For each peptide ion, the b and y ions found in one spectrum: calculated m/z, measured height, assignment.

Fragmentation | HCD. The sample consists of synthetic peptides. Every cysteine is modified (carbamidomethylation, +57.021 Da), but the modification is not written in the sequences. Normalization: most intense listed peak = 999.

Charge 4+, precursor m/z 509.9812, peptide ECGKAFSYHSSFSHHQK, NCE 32
147.113   730 "y1"
206.619   191 "y3^2"
275.171   226 "y2"
290.081   190 "b2"
318.664   159 "y5^2"
365.509   474 "y9^3"
412.230   449 "y3"
435.714   145 "y7^2"
475.197   306 "b4"
479.230   984 "y8^2"
497.897   228 "y12^3"
521.576   108 "y13^3"
546.234   196 "b5"
547.760   999 "y9^2"
549.289   206 "y4"
564.274   526 "y14^3"
583.281   324 "y15^3"
588.251   162 "b15^3"
629.292   301 "y10^2"
630.937   543 "b16^3"
636.625   635 "y16^3"
672.808   474 "y11^2"
693.302   101 "b6"
746.342   229 "y12^2"
781.860   442 "y13^2"
813.344   171 "b14^2"
870.422   208 "y7"
943.398   114 "b8"
957.454   270 "y8"

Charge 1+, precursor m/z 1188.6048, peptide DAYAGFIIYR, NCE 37
175.119   971 "y1"
187.071   136 "b2"
338.182   195 "y2"
350.135   729 "b3"
421.172   277 "b4"
451.266   256 "y3"
478.193   702 "b5"
625.262   539 "b6"
1073.578   999 "y9"

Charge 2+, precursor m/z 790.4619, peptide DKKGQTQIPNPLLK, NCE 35
147.113   350 "y1"
244.129   203 "b2"
260.197   463 "y2"
372.224   129 "b3"
373.281   55 "y3"
429.246   93 "b4"
450.251   39 "b8^2"
470.334   714 "y4"
498.777   34 "b9^2"
555.799   168 "b10^2"
557.304   90 "b5"
584.377   89 "y5"
604.325   113 "b11^2"
658.352   87 "b6"
660.867   93 "b12^2"
668.901   293 "y12^2"
681.429   999 "y6"
717.409   45 "b13^2"
732.948   102 "y13^2"
786.410   140 "b7"
794.513   145 "y7"
899.495   422 "b8"
922.572   63 "y8"
996.547   61 "b9"
1023.620   160 "y9"
1110.590   261 "b10"
1151.678   44 "y10"
1208.700   304 "y11"
1320.727   28 "b12"
1336.795   29 "y12"

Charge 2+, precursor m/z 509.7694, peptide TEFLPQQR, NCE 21
175.119   14 "y1"
231.098   548 "b2"
264.648   67 "y4^2"
303.178   14 "y2"
321.190   11 "y5^2"
378.166   477 "b3"
394.724   103 "y6^2"
431.236   17 "y3"
459.246   10 "y7^2"
491.250   177 "b4"
528.289   999 "y4"
588.303   3 "b5"
641.373   247 "y5"
716.361   3 "b6"
788.441   699 "y6"
917.484   9 "y7"

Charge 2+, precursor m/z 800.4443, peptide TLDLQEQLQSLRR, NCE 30
175.119   205 "y1"
215.139   68 "b2"
330.166   202 "b3"
331.220   10 "y2"
443.250   45 "b4"
450.772   110 "y7^2"
515.294   36 "y8^2"
531.336   23 "y4"
571.309   37 "b5"
579.323   35 "y9^2"
635.865   999 "y10^2"
659.395   22 "y5"
693.378   122 "y11^2"
700.351   37 "b6"
749.920   18 "y12^2"
772.479   28 "y6"
828.410   18 "b7"
900.537   36 "y7"
941.494   5 "b8"
1029.580   18 "y8"
1069.552   6 "b9"
1157.639   7 "y9"
1425.770   52 "b12"

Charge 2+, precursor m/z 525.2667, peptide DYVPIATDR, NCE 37
175.119   244 "y1"
279.098   381 "b2"
290.146   19 "y2"
336.687   143 "y6^2"
378.166   7 "b3"
391.194   39 "y3"
462.231   320 "y4"
575.315   182 "y5"
672.367   999 "y6"
771.436   65 "y7"

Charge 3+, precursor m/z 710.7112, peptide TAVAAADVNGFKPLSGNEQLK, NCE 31
147.113   92 "y1"
173.092   999 "b2"
260.197   112 "y2"
272.160   443 "b3"
343.198   122 "b4"
388.255   63 "y3"
414.235   56 "b5"
485.272   13 "b6"
493.269   36 "y9^2"
517.298   27 "y4"
557.317   39 "y10^2"
600.299   16 "b7"
631.341   25 "y5"
659.362   53 "y12^2"
688.362   86 "y6"
699.367   11 "b8"
716.383   119 "y13^2"
765.917   166 "y14^2"
775.394   150 "y7"
823.431   181 "y15^2"
858.949   364 "y16^2"
888.479   35 "y8"
894.468   555 "y17^2"
929.987   802 "y18^2"
979.521   268 "y19^2"
985.531   818 "y9"
1015.039   24 "y20^2"
1017.500   8 "b11"
1113.626   154 "y10"
1260.695   41 "y11"
1317.716   95 "y12"
1431.759   78 "y13"
1530.828   18 "y14"
1645.854   13 "y15"

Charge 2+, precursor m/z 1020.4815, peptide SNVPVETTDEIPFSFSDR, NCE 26
175.119   49 "y1"
202.082   441 "b2"
290.146   15 "y2"
301.151   171 "b3"
377.178   62 "y3"
398.203   38 "b4"
497.272   36 "b5"
524.246   54 "y4"
611.278   69 "y5"
626.314   55 "b6"
727.362   47 "b7"
758.347   22 "y6"
772.349   95 "y13^2"
828.410   12 "b8"
855.400   999 "y7"
870.410   671 "y15^2"
919.944   98 "y16^2"
943.437   15 "b9"
968.484   108 "y8"
1072.479   47 "b10"
1097.526   81 "y9"
1185.563   85 "b11"
1212.553   116 "y10"
1313.601   140 "y11"
1414.649   185 "y12"
1543.691   146 "y13"
1642.760   45 "y14"
1739.812   200 "y15"